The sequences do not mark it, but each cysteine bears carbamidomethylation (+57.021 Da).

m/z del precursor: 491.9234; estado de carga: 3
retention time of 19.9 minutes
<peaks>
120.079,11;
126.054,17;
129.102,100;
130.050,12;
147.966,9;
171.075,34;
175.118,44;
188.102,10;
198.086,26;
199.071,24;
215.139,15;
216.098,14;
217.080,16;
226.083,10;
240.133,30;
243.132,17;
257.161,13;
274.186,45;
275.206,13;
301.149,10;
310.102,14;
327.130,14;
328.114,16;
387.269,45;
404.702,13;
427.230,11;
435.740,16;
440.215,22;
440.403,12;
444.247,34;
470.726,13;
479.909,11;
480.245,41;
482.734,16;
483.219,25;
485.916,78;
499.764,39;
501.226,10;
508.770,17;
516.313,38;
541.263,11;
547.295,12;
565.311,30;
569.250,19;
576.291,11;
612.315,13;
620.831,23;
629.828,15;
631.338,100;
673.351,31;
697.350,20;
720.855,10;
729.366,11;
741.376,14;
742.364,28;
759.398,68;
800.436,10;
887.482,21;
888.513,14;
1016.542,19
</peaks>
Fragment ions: 175.118: y1 | 188.102: a2 | 198.086: b2-H2O | 199.071: b2-NH3 | 215.139: int(EL-CO) | 216.098: b2 | 217.080: int(SE) | 243.132: int(EL) | 257.161: y2-NH3 | 274.186: y2 | 327.130: b3-H2O | 328.114: b3-NH3 | 387.269: y3 | 435.740: y7-NH3^2 | 440.215: b4-H2O | 444.247: y7^2 | 470.726: b8-H2O^2 | 485.916: precursor-H2O^3 | 499.764: y8-H2O^2 | 501.226: int(EKQD) | 508.770: y8^2 | 516.313: y4 | 565.311: y9^2 | 569.250: b5-H2O | 620.831: y10-H2O^2 | 629.828: y10^2 | 631.338: y5 | 673.351: y11^2 | 697.350: b6-H2O | 741.376: y6-H2O | 742.364: y6-NH3 | 759.398: y6 | 887.482: y7 | 1016.542: y8
ID: QSELEKQDEIVR
Confidence: almost certain, 99%
Modifications: none
Formula: C61H104N18O24
Mass error: +0.9 ppm
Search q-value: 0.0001
From protein: F-actin-capping protein subunit beta (cap-2, P34686)
Residues: 248-259
Protein's organism: Caenorhabditis elegans
Precursor neutral mass: 1472.748 Da

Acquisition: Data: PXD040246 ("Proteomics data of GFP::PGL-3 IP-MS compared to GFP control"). The sample originates from Caenorhabditis elegans. Recorded for this sample: material: embryos; treatment: heat stress (26 °C); extract: GFP-Trap immunoprecipitation. Digestion: trypsin. Recorded with HCD fragmentation (instrument: Orbitrap Exploris 480).